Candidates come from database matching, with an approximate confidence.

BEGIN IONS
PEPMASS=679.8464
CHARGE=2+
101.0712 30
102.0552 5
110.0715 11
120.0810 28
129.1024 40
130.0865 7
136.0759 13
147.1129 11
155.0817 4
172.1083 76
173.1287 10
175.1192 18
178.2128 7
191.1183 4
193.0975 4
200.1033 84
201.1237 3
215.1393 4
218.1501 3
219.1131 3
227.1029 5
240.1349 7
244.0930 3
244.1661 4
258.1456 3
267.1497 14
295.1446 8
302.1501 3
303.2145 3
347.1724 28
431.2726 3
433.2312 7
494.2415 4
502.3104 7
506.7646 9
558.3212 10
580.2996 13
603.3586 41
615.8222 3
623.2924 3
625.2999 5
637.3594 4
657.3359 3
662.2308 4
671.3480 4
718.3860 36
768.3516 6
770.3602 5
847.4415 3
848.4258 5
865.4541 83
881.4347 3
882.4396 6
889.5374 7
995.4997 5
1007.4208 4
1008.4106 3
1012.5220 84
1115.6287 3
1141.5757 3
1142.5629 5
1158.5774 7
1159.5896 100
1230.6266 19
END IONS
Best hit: unassigned
Measured neutral mass: 1357.678 Da

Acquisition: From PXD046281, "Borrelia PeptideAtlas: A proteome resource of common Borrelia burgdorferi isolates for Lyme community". The sample under study is from Borreliella burgdorferi. Experimental condition: run type: fraction series; strain: B31-5A4; extract: total proteome, high pH reversed-phase fractionation; fraction: fraction 9.